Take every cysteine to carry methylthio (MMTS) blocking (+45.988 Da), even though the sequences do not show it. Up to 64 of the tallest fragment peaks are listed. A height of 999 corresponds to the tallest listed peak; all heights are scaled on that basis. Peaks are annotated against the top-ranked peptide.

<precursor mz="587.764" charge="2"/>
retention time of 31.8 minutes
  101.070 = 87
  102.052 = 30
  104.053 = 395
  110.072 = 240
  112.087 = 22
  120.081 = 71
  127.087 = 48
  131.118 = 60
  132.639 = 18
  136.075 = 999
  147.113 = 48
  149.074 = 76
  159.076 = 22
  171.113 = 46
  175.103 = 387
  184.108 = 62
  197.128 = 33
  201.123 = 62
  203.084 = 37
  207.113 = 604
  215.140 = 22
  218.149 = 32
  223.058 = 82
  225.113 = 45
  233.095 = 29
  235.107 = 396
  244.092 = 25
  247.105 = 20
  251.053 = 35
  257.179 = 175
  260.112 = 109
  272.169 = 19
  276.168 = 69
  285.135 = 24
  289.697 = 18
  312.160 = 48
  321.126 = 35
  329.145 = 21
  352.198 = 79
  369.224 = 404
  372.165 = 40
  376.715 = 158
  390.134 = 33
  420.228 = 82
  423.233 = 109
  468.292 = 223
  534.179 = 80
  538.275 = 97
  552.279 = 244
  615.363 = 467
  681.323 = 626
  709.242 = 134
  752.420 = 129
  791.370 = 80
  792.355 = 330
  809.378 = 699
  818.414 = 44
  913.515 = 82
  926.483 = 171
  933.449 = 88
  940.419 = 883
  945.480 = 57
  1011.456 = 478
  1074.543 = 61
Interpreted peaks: 136.08 imm Y, 940.42 y7, 809.38 y6, 681.32 y5, 207.11 a2, 1011.46 y8, 235.11 b2, 104.05 imm M, 792.36 y6-17, 552.28 y4, 423.23 y3, 101.07 imm Q, 791.37 y6-18, 120.08 imm F, 276.17 y2, 203.08 internal AM, 112.09 imm R-17
Top hit: YAMQEEFTR
Confidence: confident, 99%
Modified residues: none
Elemental formula: C51H75N13O17S
Residues the ladder does not order: T8-R9

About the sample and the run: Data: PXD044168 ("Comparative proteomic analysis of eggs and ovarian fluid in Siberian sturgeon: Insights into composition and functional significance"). Derived from Acipenser baerii. Protein digestion was performed with trypsin. Which instrument? Orbitrap Exploris 480.